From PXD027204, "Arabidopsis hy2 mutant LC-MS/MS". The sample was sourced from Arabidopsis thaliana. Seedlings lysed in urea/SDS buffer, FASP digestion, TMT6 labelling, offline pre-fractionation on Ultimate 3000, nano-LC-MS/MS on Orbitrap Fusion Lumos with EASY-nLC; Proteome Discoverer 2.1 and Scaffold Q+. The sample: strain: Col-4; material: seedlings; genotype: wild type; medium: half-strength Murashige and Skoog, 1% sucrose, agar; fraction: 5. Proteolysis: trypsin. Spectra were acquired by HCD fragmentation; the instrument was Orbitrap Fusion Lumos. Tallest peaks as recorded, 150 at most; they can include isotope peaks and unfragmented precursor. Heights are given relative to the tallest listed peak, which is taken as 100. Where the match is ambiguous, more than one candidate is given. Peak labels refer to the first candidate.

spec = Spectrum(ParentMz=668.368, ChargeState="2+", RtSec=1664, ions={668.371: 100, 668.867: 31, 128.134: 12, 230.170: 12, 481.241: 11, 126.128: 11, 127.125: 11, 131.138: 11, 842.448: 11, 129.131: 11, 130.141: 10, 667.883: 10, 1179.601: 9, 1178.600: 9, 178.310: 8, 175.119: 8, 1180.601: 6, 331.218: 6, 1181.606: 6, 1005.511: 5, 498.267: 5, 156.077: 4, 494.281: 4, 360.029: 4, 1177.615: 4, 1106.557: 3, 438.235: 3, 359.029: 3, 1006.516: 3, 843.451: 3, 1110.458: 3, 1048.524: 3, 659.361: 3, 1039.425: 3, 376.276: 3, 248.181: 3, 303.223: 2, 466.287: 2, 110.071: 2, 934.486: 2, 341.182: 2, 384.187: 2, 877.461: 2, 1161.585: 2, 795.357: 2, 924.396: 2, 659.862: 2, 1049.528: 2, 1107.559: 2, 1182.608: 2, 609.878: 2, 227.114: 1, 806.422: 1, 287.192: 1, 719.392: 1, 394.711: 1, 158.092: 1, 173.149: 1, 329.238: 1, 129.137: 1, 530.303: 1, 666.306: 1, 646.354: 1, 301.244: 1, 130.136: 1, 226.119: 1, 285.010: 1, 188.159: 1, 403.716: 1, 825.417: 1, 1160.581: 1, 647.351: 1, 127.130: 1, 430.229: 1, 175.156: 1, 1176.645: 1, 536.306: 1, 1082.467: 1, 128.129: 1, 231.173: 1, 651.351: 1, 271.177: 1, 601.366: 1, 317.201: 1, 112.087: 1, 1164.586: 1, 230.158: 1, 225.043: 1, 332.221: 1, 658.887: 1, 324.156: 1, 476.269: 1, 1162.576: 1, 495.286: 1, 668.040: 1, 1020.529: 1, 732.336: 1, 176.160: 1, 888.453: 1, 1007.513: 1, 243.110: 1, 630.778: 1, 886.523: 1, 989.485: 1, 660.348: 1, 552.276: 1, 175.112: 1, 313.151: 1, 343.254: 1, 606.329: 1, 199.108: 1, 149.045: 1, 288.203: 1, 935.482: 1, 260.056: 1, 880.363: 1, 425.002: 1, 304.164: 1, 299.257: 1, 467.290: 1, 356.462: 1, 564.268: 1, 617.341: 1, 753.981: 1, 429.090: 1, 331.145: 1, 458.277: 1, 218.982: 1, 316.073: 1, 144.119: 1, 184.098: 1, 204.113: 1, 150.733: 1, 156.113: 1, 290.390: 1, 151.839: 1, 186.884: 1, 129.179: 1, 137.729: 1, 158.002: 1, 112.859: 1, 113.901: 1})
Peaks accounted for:
175.12 → y1
288.20 → y2
530.30 → y5
617.34 → y6
842.45 → y8
1005.51 → y9
331.22 → b1
494.28 → b2
719.39 → b4
806.42 → b5
877.46 → b6
934.49 → b7
1048.52 → b8
158.09 → y1-NH3
271.18 → y2-NH3
825.42 → y8-NH3
476.27 → b2-H2O
303.22 → a1
466.29 → a2
1020.53 → a8
659.36 → parent-H2O++
243.11 → internal AGN
313.15 → internal PQS
384.19 → internal PQSA
112.09 → imm R-NH3
230.17 → tag ion
126.13 → reporter ion
127.13 → reporter ion
127.13 → reporter ion
128.13 → reporter ion
128.13 → reporter ion
129.13 → reporter ion
129.14 → reporter ion
130.14 → reporter ion
130.14 → reporter ion
131.14 → reporter ion
231.17 → tag ion isotope
332.22 → b1 isotope
467.29 → a2 isotope
495.29 → b2 isotope
659.86 → parent-H2O++ isotope
843.45 → y8 isotope
935.48 → b7 isotope
1006.52 → y9 isotope
1007.51 → y9 2nd isotope
1049.53 → b8 isotope
Sequence: (+229.16)-TYPQSAGNIR (prob. 99%)
Modifications: a TMT 6/10/11-plex tag on the N-terminus
Chemical formula: C55[13C]4H95N16[15N]O18
Observed mass: 1334.721 Da
Probable second peptide in the scan: (+229.16)-FC(+57.02)EEEDAAH (2+), giving y1 156.08, y2 227.11, b4 795.36, b5 924.40, b6 1039.43, b7 1110.46